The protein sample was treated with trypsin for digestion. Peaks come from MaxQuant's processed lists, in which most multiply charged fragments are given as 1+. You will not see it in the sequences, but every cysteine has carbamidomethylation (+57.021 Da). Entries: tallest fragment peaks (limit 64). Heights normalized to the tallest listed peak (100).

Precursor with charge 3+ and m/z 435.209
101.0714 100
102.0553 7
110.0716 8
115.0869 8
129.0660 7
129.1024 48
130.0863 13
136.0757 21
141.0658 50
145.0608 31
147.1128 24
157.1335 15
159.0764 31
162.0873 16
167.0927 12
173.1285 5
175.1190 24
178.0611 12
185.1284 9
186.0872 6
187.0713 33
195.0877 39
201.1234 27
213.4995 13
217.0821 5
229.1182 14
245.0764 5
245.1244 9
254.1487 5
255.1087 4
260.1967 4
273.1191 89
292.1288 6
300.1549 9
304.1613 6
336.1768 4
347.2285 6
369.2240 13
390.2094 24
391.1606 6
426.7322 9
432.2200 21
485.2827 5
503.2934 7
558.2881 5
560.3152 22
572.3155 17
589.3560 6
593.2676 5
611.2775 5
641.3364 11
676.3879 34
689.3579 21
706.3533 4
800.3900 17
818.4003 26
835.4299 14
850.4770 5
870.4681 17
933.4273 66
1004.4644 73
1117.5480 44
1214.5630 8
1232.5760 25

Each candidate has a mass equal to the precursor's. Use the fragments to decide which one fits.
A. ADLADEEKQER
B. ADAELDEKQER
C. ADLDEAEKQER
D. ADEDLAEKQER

It is A, ADLADEEKQER.

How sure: confident, 99%
Ion assignments:
  175.12 y1
  304.16 y2
  432.22 y3
  560.32 y4
  689.36 y5
  818.40 y6
  933.43 y7
  1004.46 y8
  1117.55 y9
  1232.58 y10
  187.07 b2
  300.15 b3
  336.18 y5-18^2
  800.39 y6-18
  1214.56 y10-18
  159.08 a2
  101.07 Q immonium
  102.06 E immonium